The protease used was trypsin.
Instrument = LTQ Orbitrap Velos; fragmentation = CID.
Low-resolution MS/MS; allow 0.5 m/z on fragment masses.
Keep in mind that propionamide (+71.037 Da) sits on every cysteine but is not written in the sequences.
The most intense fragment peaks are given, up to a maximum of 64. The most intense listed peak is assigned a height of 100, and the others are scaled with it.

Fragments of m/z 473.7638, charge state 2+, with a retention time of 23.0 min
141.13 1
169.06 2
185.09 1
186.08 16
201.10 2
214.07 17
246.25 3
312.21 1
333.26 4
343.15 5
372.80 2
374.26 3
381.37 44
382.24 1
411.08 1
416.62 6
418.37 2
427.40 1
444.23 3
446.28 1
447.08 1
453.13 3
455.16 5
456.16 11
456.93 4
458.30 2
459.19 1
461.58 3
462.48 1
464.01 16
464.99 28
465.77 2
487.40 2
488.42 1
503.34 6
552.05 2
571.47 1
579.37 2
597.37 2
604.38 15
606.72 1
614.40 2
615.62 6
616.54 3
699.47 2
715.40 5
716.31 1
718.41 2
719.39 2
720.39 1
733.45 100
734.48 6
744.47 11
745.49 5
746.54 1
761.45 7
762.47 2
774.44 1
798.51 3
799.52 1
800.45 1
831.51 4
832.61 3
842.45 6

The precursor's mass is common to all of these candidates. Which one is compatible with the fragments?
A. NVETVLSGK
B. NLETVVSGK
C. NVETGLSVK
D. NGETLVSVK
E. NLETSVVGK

C (NVETGLSVK).

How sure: 0.99
Assigned peaks:
ion	m/z
a2	186.08
b2	214.07
y2	246.25
y3	333.26
b3	343.15
b4	444.23
precursor-H2O++	464.99
y5	503.34
y6	604.38
b6	614.40
y7-H2O	715.40
y7-H2O iso1	716.31
y7	733.45
y7 iso1	734.48